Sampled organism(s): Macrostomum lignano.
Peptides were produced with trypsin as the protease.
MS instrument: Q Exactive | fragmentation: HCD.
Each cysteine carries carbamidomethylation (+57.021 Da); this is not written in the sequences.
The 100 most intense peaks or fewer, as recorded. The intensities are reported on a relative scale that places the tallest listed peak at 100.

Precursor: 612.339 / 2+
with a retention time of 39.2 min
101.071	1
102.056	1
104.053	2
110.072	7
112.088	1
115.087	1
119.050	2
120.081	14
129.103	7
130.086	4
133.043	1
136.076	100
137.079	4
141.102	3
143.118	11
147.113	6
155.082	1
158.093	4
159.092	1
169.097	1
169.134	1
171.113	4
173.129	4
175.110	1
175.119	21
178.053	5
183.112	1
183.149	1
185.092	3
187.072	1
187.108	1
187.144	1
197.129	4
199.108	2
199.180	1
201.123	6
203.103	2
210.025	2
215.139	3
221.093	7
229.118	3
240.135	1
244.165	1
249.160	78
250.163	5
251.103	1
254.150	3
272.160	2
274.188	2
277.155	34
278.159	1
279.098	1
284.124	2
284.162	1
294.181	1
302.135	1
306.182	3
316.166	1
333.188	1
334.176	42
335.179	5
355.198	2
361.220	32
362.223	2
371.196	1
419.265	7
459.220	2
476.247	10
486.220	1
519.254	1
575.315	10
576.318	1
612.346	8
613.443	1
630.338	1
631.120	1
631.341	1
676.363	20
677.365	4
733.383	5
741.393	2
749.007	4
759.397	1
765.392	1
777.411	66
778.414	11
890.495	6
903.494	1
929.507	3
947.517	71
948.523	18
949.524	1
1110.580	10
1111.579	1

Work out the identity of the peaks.
* 112.09 = Imm-R-NH3
* 136.08 = Imm-Y
* 137.08 = Imm-Y+i
* 143.12 = internal GI-CO
* 158.09 = y1-NH3
* 169.10 = internal SV-H2O
* 171.11 = internal GI
* 173.13 = internal TV-CO
* 175.12 = y1
* 183.11 = internal TV-H2O
* 185.09 = internal TT-H2O
* 187.11 = internal SV
* 187.14 = internal IT-CO
* 197.13 = internal IT-H2O
* 201.12 = internal TV
* 203.10 = internal TT
* 215.14 = internal IT
* 221.09 = internal YG
* 249.16 = a2
* 250.16 = a2+i
* 254.15 = internal GIT-H2O
* 272.16 = internal GIT
* 274.19 = y2
* 277.16 = b2
* 278.16 = b2+i
* 284.12 = internal VDS-H2O
* 302.14 = internal VDS
* 306.18 = a3
* 316.17 = b3-H2O
* 334.18 = b3
* 335.18 = b3+i
* 361.22 = y3
* 362.22 = y3+i
* 459.22 = y4-NH3
* 476.25 = y4
* 575.32 = y5
* 576.32 = y5+i
* 676.36 = y6
* 677.37 = y6+i
* 759.40 = y7-H2O
* 777.41 = y7
* 778.41 = y7+i
* 890.50 = y8
* 929.51 = y9-H2O
* 947.52 = y9
* 948.52 = y9+i
* 949.52 = y9+2i
* 1110.58 = y10
* 1111.58 = y10+i

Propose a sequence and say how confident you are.
LYGITTVDSVR
Est. probability: 99%

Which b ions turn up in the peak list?
b2 and b3.

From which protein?
Uncharacterized protein (BOX15_Mlig001184g1, A0A267FI67), residues 172 to 182 (not unique: other genes encoding it, 4).

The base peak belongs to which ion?
The peak at m/z 136.076 is assigned to Imm-Y, which represents the immonium ion of tyrosine.

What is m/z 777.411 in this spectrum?
At m/z 777.411 the ion is y7, which denotes the last 7 residues (TTVDSVR), charge 1+.